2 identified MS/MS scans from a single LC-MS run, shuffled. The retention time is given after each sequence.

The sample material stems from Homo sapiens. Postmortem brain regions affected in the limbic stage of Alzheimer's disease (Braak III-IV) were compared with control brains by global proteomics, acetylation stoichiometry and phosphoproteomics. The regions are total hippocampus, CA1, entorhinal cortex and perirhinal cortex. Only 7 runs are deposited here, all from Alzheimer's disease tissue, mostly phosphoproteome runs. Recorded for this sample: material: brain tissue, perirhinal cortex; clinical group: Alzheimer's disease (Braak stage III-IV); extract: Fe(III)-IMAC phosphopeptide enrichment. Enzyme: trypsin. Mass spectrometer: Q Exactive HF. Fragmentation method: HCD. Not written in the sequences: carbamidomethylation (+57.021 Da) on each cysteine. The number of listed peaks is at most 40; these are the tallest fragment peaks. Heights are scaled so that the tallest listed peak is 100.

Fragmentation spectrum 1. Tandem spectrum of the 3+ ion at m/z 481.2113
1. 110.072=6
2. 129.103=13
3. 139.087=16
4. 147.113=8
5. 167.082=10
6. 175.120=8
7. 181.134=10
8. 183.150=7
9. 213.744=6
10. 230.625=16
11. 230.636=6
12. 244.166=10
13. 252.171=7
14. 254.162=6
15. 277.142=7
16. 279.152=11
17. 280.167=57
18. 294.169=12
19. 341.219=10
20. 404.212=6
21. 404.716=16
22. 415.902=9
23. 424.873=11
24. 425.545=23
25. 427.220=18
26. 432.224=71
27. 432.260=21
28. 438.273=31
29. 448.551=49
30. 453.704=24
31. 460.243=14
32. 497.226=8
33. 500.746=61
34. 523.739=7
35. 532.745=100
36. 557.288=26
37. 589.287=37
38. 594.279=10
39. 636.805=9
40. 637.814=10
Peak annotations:
- y1 +R, 175.12
- y3++ +ER, 230.64
- y7++, 497.23
- y8++ +A, 532.75
- y9++ +L, 589.29
- y10++ +P, 637.81
- y10+++, 425.55
- y8-CH4SO++, 500.75
- y8-H2O++, 523.74
- y9-CH4SO++, 557.29
- b2-H3PO4, 167.08
- b3-H3PO4, 280.17
- parent-H3PO4+++, 448.55
Leading candidate: S(+79.97)PLAQM(+15.99)EEERR (prob. 0.99)
Eluted at 24.2 min

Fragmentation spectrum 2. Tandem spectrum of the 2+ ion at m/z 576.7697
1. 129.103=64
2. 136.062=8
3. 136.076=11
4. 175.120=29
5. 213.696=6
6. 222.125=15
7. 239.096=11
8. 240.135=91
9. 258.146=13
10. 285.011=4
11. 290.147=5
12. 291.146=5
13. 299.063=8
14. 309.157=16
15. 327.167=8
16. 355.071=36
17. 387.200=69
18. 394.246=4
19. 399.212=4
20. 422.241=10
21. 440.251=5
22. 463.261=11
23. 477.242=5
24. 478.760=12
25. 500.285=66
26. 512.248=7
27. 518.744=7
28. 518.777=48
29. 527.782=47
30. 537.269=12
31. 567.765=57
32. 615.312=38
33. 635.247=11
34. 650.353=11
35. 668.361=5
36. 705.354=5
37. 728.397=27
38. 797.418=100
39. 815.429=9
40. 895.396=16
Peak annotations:
- y1 +R, 175.12
- y2 +D, 290.15
- y3 +P, 387.20
- y4 +L, 500.29
- y5 +D, 615.31
- y6 +L, 728.40
- y7 +S(+79.97), 895.40
- y8++ +K, 512.25
- b2 +EK, 258.15
- y7-H3PO4, 797.42
- y7-H3PO4++, 399.21
- y8-H3PO4++, 463.26
- b2-H2O, 240.14
- b3-H3PO4, 327.17
- b4-H3PO4, 440.25
- b5-H2O, 635.25
- b6-H3PO4, 668.36
- parent-H3PO4++, 527.78
- parent-H2O++, 567.77
Leading candidate: EKS(+79.97)LDLPDR (prob. 0.99)
Eluted at 44.0 min